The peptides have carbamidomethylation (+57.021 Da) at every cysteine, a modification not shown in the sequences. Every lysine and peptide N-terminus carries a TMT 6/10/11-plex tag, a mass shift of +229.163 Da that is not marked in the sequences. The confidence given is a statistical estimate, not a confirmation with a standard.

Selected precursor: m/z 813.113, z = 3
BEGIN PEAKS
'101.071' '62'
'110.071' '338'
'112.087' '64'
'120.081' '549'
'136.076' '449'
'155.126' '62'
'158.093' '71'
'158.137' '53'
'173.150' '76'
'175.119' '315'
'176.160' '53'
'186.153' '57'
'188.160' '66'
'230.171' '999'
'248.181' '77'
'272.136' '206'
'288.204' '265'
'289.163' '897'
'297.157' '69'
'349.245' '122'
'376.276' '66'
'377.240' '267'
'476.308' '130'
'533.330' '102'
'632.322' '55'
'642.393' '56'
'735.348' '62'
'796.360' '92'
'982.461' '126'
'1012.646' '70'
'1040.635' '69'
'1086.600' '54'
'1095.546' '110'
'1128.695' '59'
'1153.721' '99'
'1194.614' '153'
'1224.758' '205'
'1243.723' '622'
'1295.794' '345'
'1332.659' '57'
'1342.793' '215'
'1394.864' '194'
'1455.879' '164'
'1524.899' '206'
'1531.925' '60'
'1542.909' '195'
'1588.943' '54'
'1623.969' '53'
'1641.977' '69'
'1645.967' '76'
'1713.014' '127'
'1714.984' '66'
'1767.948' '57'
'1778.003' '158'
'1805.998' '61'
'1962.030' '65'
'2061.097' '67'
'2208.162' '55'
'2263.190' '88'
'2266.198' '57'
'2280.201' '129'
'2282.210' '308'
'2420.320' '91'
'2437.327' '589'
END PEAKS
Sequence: FVGHTKDVLSVAFSSDNR (99%)
Formula: C103[13C]8H175N27[15N]2O32
Share of listed intensity explained: 65%
Bonds covered: 13 of 17
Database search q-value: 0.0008
Protein: Small ribosomal subunit protein RACK1 (RACK1, P63244)
Position in protein: 101-118
Stretches of unproven order: T5-K6, F13-D16
Assigned peaks: 175.119 [y1+] | 289.163 [y2+] | 796.360 [y7+] | 982.461 [y9+] | 1095.546 [y10+] | 1194.614 [y11+] | 1767.948 [y14+] | 1962.030 [y16+] | 2061.097 [y17+] | 377.240 [b1+] | 476.308 [b2+] | 533.330 [b3+] | 1128.695 [b6+] | 1243.723 [b7+] | 1342.793 [b8+] | 1455.879 [b9+] | 1542.909 [b10+] | 1641.977 [b11+] | 1713.014 [b12+] | 158.093 [y1-NH3+] | 272.136 [y2-NH3+] | 1524.899 [b10-H2O+] | 1623.969 [b11-H2O+] | 349.245 [a1+] | 2437.327 [precursor+] | 110.071 [immonium H] | 112.087 [immonium R-NH3] | 120.081 [immonium F] | 230.171 [whole tag]

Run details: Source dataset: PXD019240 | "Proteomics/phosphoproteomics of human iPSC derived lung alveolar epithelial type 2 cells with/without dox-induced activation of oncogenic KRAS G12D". The biological material was derived from Homo sapiens. Recorded for this sample: strain: iPSC line with NKX2-1 GFP and SFTPC tdTomato reporters; material: iPSC-derived alveolar epithelial type 2 cells; genotype: doxycycline-inducible KRAS G12D in AAVS1; extract: whole proteome; tmt mix: doxycycline vs vehicle. Proteins were cut into peptides with trypsin. Instrument | Q Exactive HF-X. These are deconvoluted peaks, so an ion of higher charge, the precursor included, can appear at its 1+ m/z.